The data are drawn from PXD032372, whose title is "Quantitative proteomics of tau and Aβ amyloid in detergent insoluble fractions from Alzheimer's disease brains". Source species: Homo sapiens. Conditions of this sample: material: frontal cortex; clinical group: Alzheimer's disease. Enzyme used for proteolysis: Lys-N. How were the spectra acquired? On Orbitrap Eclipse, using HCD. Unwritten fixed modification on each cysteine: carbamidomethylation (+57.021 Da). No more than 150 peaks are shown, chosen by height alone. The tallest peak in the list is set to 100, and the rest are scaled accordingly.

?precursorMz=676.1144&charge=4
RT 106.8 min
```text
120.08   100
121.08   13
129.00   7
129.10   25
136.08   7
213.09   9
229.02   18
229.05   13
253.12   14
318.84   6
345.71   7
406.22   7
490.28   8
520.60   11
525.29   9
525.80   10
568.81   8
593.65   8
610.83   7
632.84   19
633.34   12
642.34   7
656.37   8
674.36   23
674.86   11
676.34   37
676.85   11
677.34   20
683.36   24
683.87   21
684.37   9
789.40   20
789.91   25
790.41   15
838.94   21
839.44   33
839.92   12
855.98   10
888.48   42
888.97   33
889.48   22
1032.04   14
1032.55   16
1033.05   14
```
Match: KRGIHSAIDASQTPDVVFASILAAFS
Match probability: 90%
Explained intensity: 62%
Backbone bonds with an ion: 8 of 25
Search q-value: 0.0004
Protein: Adenylate kinase 2, mitochondrial (AK2, P54819)
Location: 203-228
Species: Homo sapiens
Precursor neutral mass: 2700.428 Da
Order not fixed by the main ion series: K1-A10, P14-D15, F18-A24, F25-S26
Fragment ions:
imm(F) 120.08
imm(F) M+1 121.08
PD internal 213.09
y2 253.12
b10²⁺ 525.29
b10²⁺ M+1 525.80
b11²⁺ 568.81
b12²⁺ 632.84
b12²⁺ M+1 633.34
b13-H2O²⁺ 674.36
b13²⁺ 683.36
b13²⁺ M+1 683.87
b13²⁺ M+2 684.37
b15²⁺ 789.40
b15²⁺ M+1 789.91
b15²⁺ M+2 790.41
b16²⁺ 838.94
b16²⁺ M+1 839.44
b17²⁺ 888.48
b20-H2O²⁺ 1032.04
b20-H2O²⁺ M+1 1032.55
b20-H2O²⁺ M+2 1033.05